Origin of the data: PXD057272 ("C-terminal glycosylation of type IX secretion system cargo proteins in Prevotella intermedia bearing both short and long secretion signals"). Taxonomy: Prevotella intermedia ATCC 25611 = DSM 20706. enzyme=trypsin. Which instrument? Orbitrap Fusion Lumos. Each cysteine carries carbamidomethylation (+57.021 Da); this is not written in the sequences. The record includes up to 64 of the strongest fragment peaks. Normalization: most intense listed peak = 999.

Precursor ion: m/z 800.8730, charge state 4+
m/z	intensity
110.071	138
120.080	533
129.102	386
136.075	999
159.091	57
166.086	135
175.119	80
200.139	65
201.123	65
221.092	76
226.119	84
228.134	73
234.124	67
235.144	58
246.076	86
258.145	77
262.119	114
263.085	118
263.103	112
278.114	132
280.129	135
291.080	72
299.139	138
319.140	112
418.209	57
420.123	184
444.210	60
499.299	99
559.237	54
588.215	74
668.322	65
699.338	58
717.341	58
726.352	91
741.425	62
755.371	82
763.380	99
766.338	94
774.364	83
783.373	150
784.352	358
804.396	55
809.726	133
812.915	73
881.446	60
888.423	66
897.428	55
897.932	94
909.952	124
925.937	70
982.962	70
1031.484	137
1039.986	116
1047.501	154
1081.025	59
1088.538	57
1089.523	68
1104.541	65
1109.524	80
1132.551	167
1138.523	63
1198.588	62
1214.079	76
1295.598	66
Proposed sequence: EDKADKDAHVWGVNLDGNNVNFGVYYNF (0.90)
Mods: none | Mass error: -0.2 ppm | Explained intensity: 55% | Bond coverage: 13 of 27 | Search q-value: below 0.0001 | Observed mass: 3199.463 Da | Order not fixed by the main ion series: E1-A4, K6-V10, G12-V13, L15-D16, N21-Y26
Peaks accounted for: 110.071 [imm. H] | 120.080 [imm. F] | 136.075 [imm. Y] | 159.091 [imm. W] | 166.086 [y1] | 200.139 [int KA] | 228.134 [int NL] | 262.119 [y2-H2O] | 263.103 [y2-NH3] | 278.114 [int YN] | 280.129 [y2] | 319.140 [int NFG] | 418.209 [int VNFG] | 444.210 [b4] | 559.237 [b5] | 717.341 [b13-H2O 2+] | 726.352 [b13 2+] | 774.364 [b14-H2O 2+] | 783.373 [b14 2+] | 784.352 [b7-H2O] | 888.423 [b16-H2O 2+] | 897.428 [b16 2+] | 897.932 [b16 2+ isotope] | 925.937 [b17 2+] | 982.962 [b18 2+] | 1039.986 [b19 2+] | 1089.523 [b20 2+] | 1109.524 [b10] | 1295.598 [b11]